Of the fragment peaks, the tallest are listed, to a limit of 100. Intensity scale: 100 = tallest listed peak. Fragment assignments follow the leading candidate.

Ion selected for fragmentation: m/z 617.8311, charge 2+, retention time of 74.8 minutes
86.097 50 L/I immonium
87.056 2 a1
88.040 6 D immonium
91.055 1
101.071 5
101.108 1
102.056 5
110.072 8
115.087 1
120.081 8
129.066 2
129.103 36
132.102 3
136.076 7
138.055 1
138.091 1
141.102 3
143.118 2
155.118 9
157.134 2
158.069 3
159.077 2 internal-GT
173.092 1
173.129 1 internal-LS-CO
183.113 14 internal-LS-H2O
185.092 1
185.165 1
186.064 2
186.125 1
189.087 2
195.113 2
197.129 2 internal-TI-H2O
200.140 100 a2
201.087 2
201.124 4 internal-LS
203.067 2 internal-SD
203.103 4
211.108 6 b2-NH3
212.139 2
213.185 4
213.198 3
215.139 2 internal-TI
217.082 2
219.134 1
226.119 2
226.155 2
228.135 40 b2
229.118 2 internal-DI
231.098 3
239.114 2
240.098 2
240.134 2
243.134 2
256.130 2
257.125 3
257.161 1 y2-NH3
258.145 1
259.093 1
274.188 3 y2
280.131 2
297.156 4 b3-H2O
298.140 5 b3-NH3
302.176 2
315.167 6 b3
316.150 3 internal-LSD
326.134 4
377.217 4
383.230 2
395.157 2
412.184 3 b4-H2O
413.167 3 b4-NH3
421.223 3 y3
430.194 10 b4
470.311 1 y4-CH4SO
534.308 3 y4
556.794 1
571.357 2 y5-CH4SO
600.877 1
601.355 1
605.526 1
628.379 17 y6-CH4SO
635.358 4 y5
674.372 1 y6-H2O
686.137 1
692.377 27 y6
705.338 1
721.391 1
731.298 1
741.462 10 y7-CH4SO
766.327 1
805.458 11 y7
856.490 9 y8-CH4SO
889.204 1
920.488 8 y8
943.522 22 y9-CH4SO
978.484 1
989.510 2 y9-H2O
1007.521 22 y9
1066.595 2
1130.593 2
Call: NLSDIGTIM(ox)RV, 99%
Modified residues: oxidation on M9
Chemical formula: C51H91N15O18S
Theoretical neutral mass: 1233.6387 Da
Precursor mass error: +7.2 ppm
Matched intensity: 69%
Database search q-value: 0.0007
Protein: Histone-lysine N-methyltransferase, H3 lysine-79 specific (DOT1L, Q8TEK3)
Species: Homo sapiens
Neutral mass: 1233.648 Da

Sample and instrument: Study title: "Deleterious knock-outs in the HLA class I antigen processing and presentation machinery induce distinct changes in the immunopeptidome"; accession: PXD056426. The sample was prepared from Homo sapiens. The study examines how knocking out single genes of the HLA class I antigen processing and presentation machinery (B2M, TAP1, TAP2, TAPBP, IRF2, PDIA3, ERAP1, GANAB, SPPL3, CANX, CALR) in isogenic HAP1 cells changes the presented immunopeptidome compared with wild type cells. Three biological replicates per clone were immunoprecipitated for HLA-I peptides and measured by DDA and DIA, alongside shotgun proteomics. Sample details: strain: HAP1; material: cultured cells; extract: HLA class I immunopeptides (W6/32 immunoprecipitation). The spectra come from peptides that were not subjected to protease digestion. Spectra from Q Exactive HF, fragmentation method HCD.